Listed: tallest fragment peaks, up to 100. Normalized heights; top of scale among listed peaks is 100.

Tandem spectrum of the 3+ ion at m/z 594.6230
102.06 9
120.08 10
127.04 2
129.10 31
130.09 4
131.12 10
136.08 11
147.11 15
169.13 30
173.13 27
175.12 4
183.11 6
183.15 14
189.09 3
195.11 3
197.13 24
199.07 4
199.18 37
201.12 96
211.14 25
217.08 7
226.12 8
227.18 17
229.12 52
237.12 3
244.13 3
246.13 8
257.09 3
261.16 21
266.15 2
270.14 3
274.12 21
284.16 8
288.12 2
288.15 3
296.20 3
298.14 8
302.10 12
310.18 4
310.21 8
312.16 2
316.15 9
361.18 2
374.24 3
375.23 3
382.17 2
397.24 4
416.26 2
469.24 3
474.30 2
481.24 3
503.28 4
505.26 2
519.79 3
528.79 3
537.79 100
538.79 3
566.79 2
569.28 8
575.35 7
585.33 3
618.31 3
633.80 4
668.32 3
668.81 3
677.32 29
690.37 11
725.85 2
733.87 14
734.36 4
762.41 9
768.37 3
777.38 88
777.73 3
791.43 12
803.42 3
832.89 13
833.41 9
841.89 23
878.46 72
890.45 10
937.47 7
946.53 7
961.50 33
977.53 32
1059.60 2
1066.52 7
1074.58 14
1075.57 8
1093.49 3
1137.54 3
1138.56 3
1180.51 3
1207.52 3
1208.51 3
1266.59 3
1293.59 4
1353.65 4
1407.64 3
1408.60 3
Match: VESLSEAEYRDELNK (99%)
Chemical formula: C75H120N20O30
Calculated monoisotopic mass: 1780.8479 Da
Error: -0.4 ppm
Cleavages seen: 13 of 14
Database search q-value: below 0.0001
Source protein: NAD(P)-dependent oxidoreductase (BSQ49_11065, A0A3S6QWX8)
Organism: Liquorilactobacillus hordei
Order taken from the database: Y9-R10
Identified fragments: imm E 102.06; y1-H2O 129.10; y1-NH3 130.09; imm Y 136.08; y1 147.11; a2 201.12; b2 229.12; y2-NH3 244.13; y2 261.16; internal-SEA 288.12; a3 288.15; b3-H2O 298.14; b3 316.15; y3 374.24; y7++ 469.24; y4 503.28; y9++ 569.28; y5 618.31; y10++ 633.80; y11-H2O++ 668.32; y11-NH3++ 668.81; y11++ 677.32; y12++ 733.87; y13-H2O++ 768.37; y13++ 777.38; y14-H2O++ 832.89; y14++ 841.89; y7 937.47; y8 1066.52; y9 1137.54; y10 1266.59; y11 1353.65; b12 1408.60

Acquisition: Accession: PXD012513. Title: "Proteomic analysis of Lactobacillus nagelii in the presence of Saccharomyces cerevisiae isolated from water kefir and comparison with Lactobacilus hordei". Cultures TCA-precipitated, acetone washed, urea lysis with glass-bead disruption, DTT reduction, chloroacetamide alkylation, trypsin digestion, C18 desalting; nanoLC C18 120 min gradient on Q Exactive HF, data-dependent HCD, label-free. Conditions of this sample: organism: Liquorilactobacillus hordei; strain: TMW 1.1822; material: whole culture cells; treatment: none (single culture); time: 10 hour; medium: water kefir medium. The proteins were cleaved with trypsin. Setup: Q Exactive HF, HCD.